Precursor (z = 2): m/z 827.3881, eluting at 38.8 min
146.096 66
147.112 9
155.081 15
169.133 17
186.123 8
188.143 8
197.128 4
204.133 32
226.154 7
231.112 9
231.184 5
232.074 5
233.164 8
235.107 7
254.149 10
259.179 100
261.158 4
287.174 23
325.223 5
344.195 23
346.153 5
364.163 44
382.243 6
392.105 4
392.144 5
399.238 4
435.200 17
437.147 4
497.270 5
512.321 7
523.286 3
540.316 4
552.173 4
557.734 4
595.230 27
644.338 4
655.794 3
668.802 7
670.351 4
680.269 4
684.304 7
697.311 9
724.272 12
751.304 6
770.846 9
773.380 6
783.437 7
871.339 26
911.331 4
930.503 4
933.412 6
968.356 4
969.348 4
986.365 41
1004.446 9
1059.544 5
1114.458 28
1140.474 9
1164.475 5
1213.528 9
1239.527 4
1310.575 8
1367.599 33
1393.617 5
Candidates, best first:
1) (+26)-IFGPVKDFEC(cam)AC(cam)GK (35%)
Precursor neutral mass: 1652.762 Da
Identified fragments: y1 (147.112); internal-GP (155.081); internal-PV-CO (169.133); y2-H2O (186.123); internal-PV (197.128); y2 (204.133); internal-C(cam)A (232.074); internal-GPV (254.149); a2 (259.179); b2 (287.174); internal-PVK (325.223); b3 (344.195); y3-H2O (346.153); y3 (364.163); internal-GPVK (382.243); internal-C(cam)AC(cam) (392.105); internal-DFE (392.144); y4 (435.200); internal-FEC(cam) (437.147); a5 (512.321); b5 (540.316); internal-DFEC(cam) (552.173); y9++ (557.734); y5 (595.230); y11++ (655.794); y12++ (684.304); y6 (724.272); b7 (783.437); y7 (871.339); b8 (930.503); y8-H2O (968.356); y8-NH3 (969.348); y8 (986.365); b9 (1059.544); y9 (1114.458); y10 (1213.528); y11 (1310.575); y12 (1367.599)

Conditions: The sample was obtained from Flavobacterium johnsoniae UW101. Conditions of this sample: strain: UW101; material: soluble fraction; extract: SDS-PAGE gel bands, trypsin digest. The digest was prepared with trypsin. Instrument of acquisition: Orbitrap Fusion Lumos.